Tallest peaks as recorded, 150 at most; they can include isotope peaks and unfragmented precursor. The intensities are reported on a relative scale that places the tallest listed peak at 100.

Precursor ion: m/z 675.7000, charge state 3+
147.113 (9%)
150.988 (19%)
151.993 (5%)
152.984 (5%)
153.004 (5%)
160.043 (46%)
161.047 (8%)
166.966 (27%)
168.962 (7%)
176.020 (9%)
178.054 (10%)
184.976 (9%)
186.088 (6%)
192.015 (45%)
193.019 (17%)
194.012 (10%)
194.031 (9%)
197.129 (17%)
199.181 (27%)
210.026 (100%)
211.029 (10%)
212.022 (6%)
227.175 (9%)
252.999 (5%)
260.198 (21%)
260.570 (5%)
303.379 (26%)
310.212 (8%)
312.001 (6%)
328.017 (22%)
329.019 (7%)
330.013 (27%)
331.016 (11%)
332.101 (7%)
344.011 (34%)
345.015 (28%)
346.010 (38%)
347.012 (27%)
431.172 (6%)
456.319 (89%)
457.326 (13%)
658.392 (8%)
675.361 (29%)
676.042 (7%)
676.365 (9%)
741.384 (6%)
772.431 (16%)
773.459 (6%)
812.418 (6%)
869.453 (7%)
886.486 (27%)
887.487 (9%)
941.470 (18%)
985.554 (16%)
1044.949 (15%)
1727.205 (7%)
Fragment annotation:
- 147.113: y1
- 260.198: y2
- 456.319: y4
- 658.392: y6
- 772.431: y7
- 886.486: y8
- 985.554: y9
- 227.175: b2
- 741.384: b8
- 812.418: b9
- 941.470: b10
- 869.453: y8-NH3
- 199.181: a2
- 310.212: internal-PVL
- 332.101: internal-NNC
- 431.172: internal-VNNC
- 457.326: y4 iso1
- 887.487: y8 iso1
Possible sequences:
#1 LIGNASANAEVVNNCVPVLK: 0.99
Precursor mass error: +2.8 ppm | Share of listed intensity explained: 31% | Bond coverage: 11 of 19 | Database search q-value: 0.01 | Observed mass: 2024.078 Da | Order not shown by the fragments: G3-N8, C15-V16, P17-V18

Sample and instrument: The enzyme used for digestion was trypsin. Spectra were acquired by HCD fragmentation; the instrument was Q Exactive HF.